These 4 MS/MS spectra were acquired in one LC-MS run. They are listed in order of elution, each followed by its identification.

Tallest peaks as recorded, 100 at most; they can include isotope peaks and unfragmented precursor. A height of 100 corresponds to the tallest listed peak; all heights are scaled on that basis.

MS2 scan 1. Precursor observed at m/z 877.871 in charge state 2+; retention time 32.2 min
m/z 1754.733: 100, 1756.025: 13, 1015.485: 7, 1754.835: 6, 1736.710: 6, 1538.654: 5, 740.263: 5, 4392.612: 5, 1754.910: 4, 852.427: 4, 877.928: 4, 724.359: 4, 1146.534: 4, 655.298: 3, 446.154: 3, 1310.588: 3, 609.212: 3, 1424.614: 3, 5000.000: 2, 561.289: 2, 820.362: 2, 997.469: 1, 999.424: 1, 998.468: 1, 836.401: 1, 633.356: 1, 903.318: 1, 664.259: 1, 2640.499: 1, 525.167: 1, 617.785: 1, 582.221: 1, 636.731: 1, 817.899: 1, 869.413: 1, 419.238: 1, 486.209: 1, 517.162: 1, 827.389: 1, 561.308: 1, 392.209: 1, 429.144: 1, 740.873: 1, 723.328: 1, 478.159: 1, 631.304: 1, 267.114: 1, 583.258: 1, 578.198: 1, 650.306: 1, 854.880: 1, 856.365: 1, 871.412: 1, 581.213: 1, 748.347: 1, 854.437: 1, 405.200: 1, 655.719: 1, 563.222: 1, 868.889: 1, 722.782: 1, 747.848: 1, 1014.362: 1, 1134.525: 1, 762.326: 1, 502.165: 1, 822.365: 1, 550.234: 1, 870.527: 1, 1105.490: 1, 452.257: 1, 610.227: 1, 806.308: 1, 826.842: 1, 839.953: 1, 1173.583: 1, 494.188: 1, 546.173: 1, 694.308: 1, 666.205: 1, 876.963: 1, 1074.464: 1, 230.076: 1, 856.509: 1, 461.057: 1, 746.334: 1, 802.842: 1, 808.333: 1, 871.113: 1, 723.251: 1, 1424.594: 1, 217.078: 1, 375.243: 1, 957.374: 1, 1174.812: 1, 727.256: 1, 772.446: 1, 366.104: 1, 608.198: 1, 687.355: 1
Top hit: DTNDYMYQYREEK
P(correct): 99%
Elemental formula: C75H107N19O28S | Calculated monoisotopic mass: 1753.7254 Da | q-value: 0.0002 | Precursor neutral mass: 1753.727 Da
Fragment assignments: 405.200 [y3]; 561.289 [y4]; 724.359 [y5]; 852.427 [y6]; 1015.485 [y7]; 1146.534 [y8]; 655.298 [y9²⁺]; 1424.614 [y10]; 1538.654 [y11]; 820.362 [y12²⁺]; 217.078 [b2]; 446.154 [b4]; 609.212 [b5]; 740.263 [b6]; 903.318 [b7]; 997.469 [y7-H2O]; 1014.362 [b8-NH3]; 1754.733 [prec]; 494.188 [internal TNDY]; 998.468 [y7-H2O isotope]

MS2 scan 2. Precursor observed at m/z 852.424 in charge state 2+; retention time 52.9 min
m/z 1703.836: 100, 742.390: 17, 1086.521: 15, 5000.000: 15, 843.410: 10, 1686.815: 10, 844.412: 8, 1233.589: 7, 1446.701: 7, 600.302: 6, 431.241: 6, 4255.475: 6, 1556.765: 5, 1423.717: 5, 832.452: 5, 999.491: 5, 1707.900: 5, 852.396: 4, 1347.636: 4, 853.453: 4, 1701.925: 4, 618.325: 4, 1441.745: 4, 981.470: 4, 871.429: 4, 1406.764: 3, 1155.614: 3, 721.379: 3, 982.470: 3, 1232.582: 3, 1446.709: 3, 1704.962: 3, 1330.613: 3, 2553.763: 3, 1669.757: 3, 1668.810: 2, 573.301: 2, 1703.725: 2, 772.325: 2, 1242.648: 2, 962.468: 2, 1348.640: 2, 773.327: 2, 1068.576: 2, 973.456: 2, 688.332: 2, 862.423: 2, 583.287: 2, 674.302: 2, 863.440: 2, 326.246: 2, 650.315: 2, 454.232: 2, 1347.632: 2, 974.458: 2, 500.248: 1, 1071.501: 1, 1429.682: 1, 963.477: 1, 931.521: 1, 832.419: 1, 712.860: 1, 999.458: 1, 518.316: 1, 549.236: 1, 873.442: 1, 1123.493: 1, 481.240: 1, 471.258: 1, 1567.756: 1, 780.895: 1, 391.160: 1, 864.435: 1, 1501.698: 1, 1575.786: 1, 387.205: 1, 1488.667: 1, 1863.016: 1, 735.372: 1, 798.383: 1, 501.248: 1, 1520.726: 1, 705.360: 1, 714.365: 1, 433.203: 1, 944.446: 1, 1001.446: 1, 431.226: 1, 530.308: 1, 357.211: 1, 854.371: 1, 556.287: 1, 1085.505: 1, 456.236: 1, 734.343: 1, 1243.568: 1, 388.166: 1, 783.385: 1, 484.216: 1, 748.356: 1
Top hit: FDQASSHVQWMVIR
P(correct): 90%
Elemental formula: C76H114N22O21S | Calculated monoisotopic mass: 1702.8250 Da | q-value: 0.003 | Precursor neutral mass: 1702.833 Da
Fragment assignments: 518.316 [y4]; 832.452 [y6]; 931.521 [y7]; 1068.576 [y8]; 1155.614 [y9]; 1242.648 [y10]; 1441.745 [y12]; 721.379 [y12²⁺]; 1556.765 [y13]; 391.160 [b3]; 549.236 [b5]; 1423.717 [y12-H2O]; 712.860 [y12-NH3²⁺]; 854.371 [b8-H2O]; 843.410 [prec-H2O²⁺]; 1703.836 [prec]

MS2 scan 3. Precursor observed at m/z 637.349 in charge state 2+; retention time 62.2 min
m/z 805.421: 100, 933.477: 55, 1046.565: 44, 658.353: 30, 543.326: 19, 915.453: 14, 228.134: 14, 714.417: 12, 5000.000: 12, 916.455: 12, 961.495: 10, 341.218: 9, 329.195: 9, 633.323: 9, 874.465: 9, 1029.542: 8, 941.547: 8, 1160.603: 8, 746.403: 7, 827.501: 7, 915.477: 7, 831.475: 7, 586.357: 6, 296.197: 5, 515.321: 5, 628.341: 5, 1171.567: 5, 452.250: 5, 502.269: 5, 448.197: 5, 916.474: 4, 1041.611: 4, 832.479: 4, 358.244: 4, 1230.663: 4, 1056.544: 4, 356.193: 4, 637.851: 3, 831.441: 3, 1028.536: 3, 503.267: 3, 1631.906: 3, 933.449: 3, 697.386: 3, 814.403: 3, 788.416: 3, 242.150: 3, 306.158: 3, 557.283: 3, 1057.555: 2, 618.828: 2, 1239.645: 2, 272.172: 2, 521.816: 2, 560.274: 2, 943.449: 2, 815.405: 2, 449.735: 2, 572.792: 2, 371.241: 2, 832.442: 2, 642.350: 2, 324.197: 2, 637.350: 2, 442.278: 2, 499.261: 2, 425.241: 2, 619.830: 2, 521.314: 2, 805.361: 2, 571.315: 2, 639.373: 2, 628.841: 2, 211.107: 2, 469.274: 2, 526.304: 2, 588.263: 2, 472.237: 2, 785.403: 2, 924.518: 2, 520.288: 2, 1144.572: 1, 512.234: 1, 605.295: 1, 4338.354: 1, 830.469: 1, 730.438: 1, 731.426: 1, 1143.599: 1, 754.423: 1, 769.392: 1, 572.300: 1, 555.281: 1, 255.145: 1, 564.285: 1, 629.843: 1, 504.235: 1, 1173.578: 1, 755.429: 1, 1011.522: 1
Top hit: LNLQFDTLGPR
P(correct): 99%
Elemental formula: C57H92N16O17 | Calculated monoisotopic mass: 1272.6826 Da | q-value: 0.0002 | Precursor neutral mass: 1272.683 Da
Fragment assignments: 272.172 [y2]; 329.195 [y3]; 442.278 [y4]; 543.326 [y5]; 658.353 [y6]; 805.421 [y7]; 933.477 [y8]; 1046.565 [y9]; 1160.603 [y10]; 228.134 [b2]; 341.218 [b3]; 469.274 [b4]; 255.145 [y2-NH3]; 526.304 [y5-NH3]; 915.477 [y8-H2O]; 1029.542 [y9-NH3]; 211.107 [b2-NH3]; 452.250 [b4-NH3]; 814.403 [b7-H2O]; 628.341 [prec-H2O²⁺]; 637.350 [prec²⁺]; 242.150 [internal LQ]; 356.193 [internal NLQ]; 628.841 [prec-H2O²⁺ isotope]; 815.405 [b7-H2O isotope]; 916.474 [y8-H2O isotope]

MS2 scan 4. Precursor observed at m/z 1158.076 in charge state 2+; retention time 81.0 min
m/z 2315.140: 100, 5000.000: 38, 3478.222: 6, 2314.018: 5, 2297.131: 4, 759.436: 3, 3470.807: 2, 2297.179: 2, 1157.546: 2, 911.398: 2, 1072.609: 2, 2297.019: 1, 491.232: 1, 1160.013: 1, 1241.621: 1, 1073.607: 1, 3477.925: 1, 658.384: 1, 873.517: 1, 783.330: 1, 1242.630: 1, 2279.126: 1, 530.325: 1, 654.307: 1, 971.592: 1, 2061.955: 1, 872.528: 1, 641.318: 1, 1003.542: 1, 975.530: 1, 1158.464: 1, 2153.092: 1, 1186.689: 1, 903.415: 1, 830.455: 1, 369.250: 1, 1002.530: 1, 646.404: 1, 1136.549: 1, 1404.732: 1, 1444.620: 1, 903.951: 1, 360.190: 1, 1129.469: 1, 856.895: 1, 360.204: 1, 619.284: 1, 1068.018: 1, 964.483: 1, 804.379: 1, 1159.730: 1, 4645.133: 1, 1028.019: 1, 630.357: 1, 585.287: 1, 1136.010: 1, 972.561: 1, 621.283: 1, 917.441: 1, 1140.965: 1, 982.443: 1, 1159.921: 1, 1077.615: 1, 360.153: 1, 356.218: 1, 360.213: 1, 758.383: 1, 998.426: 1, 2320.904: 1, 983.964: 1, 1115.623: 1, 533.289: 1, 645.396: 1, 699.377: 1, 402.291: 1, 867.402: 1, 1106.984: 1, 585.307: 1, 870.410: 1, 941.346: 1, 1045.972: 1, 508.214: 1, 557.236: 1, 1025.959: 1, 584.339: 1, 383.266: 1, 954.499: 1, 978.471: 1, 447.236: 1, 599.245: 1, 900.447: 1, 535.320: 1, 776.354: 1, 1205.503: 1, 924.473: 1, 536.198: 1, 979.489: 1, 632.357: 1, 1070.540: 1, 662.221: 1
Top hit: YPVMYEQSMNTVLTQEIIR
P(correct): 90%
Elemental formula: C102H163N25O32S2 | Calculated monoisotopic mass: 2314.1337 Da | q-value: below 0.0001 | Precursor neutral mass: 2314.137 Da
Fragment assignments: 530.325 [y4]; 658.384 [y5]; 759.436 [y6]; 872.528 [y7]; 971.592 [y8]; 1186.689 [y10]; 1404.732 [y12]; 978.471 [y16²⁺]; 1028.019 [y17²⁺]; 360.190 [b3]; 491.232 [b4]; 783.330 [b6]; 911.398 [b7]; 998.426 [b8]; 1129.469 [b9]; 903.951 [y15-H2O²⁺]; 1068.018 [y18-NH3²⁺]; 2315.140 [prec]

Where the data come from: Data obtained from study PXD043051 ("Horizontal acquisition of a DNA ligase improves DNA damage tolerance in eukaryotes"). The sample was prepared from Adineta vaga. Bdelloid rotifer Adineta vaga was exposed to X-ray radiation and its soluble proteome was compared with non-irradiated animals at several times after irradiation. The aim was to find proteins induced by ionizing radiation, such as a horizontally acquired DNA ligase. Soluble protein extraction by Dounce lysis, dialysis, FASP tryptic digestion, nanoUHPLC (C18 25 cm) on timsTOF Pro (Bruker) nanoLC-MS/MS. Conditions of this sample: material: whole animal soluble protein extract. Digestion was done with trypsin. Analysis was carried out on timsTOF Pro.